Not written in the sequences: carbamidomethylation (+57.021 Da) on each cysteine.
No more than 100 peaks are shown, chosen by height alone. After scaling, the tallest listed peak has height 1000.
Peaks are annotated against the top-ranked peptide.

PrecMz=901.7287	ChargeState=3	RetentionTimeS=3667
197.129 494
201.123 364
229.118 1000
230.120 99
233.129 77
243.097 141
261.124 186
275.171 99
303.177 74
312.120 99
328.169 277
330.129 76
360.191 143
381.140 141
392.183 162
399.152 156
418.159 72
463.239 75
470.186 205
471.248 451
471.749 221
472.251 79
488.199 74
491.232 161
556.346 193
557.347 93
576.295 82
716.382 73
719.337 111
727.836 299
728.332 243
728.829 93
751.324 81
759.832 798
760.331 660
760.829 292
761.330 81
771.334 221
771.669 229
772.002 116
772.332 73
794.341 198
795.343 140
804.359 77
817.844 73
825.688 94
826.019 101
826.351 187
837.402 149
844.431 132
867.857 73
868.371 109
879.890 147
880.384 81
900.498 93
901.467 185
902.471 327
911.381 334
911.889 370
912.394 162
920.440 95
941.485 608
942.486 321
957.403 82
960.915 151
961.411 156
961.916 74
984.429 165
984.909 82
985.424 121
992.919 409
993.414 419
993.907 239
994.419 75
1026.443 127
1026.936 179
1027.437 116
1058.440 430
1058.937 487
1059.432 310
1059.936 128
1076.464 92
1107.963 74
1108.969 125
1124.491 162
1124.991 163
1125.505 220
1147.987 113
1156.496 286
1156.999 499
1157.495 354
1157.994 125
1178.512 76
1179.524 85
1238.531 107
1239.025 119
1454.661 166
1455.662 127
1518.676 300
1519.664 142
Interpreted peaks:
303.177  y2
576.295  y4
837.402  y6
984.429  y7
1178.512  y9
1518.676  y12
759.832  y12^2+
867.857  y14^2+
911.381  y15^2+
992.919  y16^2+
1058.440  y17^2+
1107.963  y18^2+
1156.496  y19^2+
771.334  y19^3+
825.688  y20^3+
229.118  b2
392.183  b3
719.337  b6
920.440  y7-CH4SO
1454.661  y12-CH4SO
727.836  y12-CH4SO^2+
751.324  y12-NH3^2+
960.915  y16-CH4SO^2+
1026.443  y17-CH4SO^2+
1124.491  y19-CH4SO^2+
1147.987  y19-NH3^2+
201.123  a2
328.169  int(PVM)
360.191  int(YPV)
491.232  int(YPVM)
230.120  b2 isotope
728.332  y12-CH4SO^2+ isotope
728.829  y12-CH4SO^2+ 2nd isotope
760.331  y12^2+ isotope
760.829  y12^2+ 2nd isotope
761.330  y12^2+ 3rd isotope
771.669  y19^3+ isotope
772.002  y19^3+ 2nd isotope
772.332  y19^3+ 3rd isotope
826.019  y20^3+ isotope
826.351  y20^3+ 2nd isotope
911.889  y15^2+ isotope
912.394  y15^2+ 2nd isotope
961.411  y16-CH4SO^2+ isotope
961.916  y16-CH4SO^2+ 2nd isotope
985.424  y7 isotope
993.414  y16^2+ isotope
993.907  y16^2+ 2nd isotope
1026.936  y17-CH4SO^2+ isotope
1027.437  y17-CH4SO^2+ 2nd isotope
1058.937  y17^2+ isotope
1059.432  y17^2+ 2nd isotope
1059.936  y17^2+ 3rd isotope
1124.991  y19-CH4SO^2+ isotope
1156.999  y19^2+ isotope
1157.495  y19^2+ 2nd isotope
1157.994  y19^2+ 3rd isotope
1179.524  y9 isotope
1455.662  y12-CH4SO isotope
Rank 1: VEYPVMYSTDPENGHM[+15.9949]FNCIQR
Probability: 99%
Formula: C116H171N31O38S3; Calculated monoisotopic mass: 2702.1563 Da; Matched intensity: 67%; Protein: Glutathione S-transferase 3, mitochondrial (Mgst3, Q9CPU4); Location: 38-59

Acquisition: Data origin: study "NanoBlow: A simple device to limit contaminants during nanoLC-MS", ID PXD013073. Source organism: Mus musculus. Sample details: material: brain tryptic digest; dose: 100 ng peptide injected. The digestion used trypsin. How were the spectra acquired? On Q Exactive, using HCD.